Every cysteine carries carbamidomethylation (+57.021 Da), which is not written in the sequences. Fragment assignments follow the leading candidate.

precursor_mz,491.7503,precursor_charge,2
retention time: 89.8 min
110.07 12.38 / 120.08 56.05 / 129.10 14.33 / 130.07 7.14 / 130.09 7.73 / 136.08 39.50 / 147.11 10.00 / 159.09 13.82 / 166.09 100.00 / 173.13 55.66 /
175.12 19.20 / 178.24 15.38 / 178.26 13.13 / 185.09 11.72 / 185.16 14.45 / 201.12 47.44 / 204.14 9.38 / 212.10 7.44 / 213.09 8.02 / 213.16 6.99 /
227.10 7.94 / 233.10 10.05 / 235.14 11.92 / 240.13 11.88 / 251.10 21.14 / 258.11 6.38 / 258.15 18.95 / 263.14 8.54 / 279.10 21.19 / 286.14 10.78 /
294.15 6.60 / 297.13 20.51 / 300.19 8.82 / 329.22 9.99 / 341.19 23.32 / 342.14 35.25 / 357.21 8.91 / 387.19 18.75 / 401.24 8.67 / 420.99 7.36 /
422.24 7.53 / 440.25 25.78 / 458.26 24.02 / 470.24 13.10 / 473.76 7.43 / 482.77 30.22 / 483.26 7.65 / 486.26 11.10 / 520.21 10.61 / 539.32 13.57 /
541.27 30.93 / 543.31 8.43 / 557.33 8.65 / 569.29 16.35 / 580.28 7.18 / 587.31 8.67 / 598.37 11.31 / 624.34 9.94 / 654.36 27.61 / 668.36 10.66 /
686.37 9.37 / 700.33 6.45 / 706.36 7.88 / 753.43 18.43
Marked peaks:
y1 +F: 166.09
y2 +M: 297.13
b2 +TV: 201.12
b3 +V: 300.19
b4 +T: 401.24
b5 +G: 458.26
b6 +V: 557.33
b7 +E: 686.37
b5-H2O: 440.25
b6-H2O: 539.32
b7-H2O: 668.36
a2: 173.13
VTG-H2O internal: 240.13
VTG internal: 258.15
GVE internal: 286.14
VVTG internal: 357.21
TGVE internal: 387.19
immonium F: 120.08
Proposed sequence: TVVTGVEMF - 99%
Mods: none
Chemical formula: C44H71N9O14S
Precursor error: +2.0 ppm
Bond coverage: 7 of 8
Precursor neutral mass: 981.486 Da
Specificity: one end was not made by the enzyme

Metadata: Source organism: Moorella thermoacetica ATCC 39073. Experimental condition: strain: ATCC 39073. Enzyme: trypsin. Acquisition details: instrument Orbitrap Fusion Lumos, fragmentation HCD.